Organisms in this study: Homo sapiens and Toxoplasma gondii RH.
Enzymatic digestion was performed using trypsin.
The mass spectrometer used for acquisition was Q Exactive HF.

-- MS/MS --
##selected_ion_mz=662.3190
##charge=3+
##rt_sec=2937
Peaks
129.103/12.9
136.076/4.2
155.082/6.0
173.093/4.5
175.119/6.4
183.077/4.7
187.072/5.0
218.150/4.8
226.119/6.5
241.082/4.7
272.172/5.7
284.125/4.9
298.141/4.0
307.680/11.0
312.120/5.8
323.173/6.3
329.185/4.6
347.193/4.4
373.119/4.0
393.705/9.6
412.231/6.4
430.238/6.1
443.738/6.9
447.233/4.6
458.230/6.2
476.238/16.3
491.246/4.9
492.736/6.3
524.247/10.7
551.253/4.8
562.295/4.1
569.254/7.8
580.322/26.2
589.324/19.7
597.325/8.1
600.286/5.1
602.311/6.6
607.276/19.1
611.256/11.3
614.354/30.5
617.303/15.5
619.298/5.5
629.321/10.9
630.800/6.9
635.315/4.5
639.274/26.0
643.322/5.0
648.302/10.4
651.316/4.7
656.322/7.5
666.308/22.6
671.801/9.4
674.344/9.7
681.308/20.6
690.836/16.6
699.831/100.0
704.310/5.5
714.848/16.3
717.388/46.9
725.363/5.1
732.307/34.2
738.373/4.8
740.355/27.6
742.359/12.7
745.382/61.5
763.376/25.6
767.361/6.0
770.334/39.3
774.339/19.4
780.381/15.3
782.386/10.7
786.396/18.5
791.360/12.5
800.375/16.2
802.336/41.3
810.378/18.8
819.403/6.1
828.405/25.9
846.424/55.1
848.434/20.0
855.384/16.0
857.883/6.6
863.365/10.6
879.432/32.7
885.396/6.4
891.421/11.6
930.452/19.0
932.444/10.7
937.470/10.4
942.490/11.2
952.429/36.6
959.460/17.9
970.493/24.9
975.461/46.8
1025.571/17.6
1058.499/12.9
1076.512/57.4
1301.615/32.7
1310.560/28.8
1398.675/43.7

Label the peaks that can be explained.
ion	m/z
y1-H2O	129.103
a2	173.093
b2-H2O	183.077
y2	218.150
b3-H2O	312.120
internal PPQ	323.173
y3-H2O	329.185
y3	347.193
y4-H2O	458.230
y4	476.238
b5-H2O	569.254
y5	589.324
y11++	651.316
precursor-H2O+++	656.322
b6-H2O	666.308
y12-H2O++	690.836
y12++	699.831
y6	717.388
b7-H2O	763.376
y14-H2O++	819.403
y14++	828.405
y7	846.424
b8-H2O	891.421
y8	975.461
y9-H2O	1058.499
y9	1076.512
y11	1301.615
y12	1398.675

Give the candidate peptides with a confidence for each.
EAEEKPPQTEEQIEEAK
Certainty: almost certain, 99%

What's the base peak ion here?
What appears at m/z 699.831 is y12++, namely the last 12 residues (PPQTEEQIEEAK), charge 2+.